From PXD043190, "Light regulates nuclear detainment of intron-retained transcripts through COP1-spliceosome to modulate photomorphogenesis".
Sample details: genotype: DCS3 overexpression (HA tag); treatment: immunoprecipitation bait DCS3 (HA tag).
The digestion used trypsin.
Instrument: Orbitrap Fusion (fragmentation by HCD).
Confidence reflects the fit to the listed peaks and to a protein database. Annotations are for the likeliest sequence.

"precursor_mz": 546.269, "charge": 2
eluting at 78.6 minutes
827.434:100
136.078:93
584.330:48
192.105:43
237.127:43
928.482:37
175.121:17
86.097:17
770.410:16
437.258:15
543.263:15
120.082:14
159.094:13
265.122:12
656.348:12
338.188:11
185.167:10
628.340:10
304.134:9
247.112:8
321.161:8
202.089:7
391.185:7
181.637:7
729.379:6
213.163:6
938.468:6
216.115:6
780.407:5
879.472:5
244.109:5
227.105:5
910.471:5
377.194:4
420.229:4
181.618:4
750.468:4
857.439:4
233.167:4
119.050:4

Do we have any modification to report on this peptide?
Negative.

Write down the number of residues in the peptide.
8 residues in total.

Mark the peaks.
imm. F	120.082
imm. Y	136.078
imm. W	159.094
y1	175.121
a2	237.127
b2-H2O	247.112
b2	265.122
b3-H2O	304.134
y2-NH3	321.161
y2	338.188
y5-NH3^2	377.194
internal-GWF	391.185
y3-NH3	420.229
y3	437.258
y4	584.330
y5	770.410
y6	827.434
y7-H2O	910.471
y7	928.482

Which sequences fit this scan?
YTGWFVYR
Conf.: 0.99

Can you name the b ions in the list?
b2.

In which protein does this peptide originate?
Protein CURVATURE THYLAKOID 1A, chloroplastic (CURT1A, O04616), residues 131 to 138; it is shared, with other genes numbering 1.

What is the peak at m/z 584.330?
The m/z 584.330 peak is y4, meaning the last 4 residues (FVYR), charge 1+.

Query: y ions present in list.
y1, y2, y3, y4, y5, y6 and y7.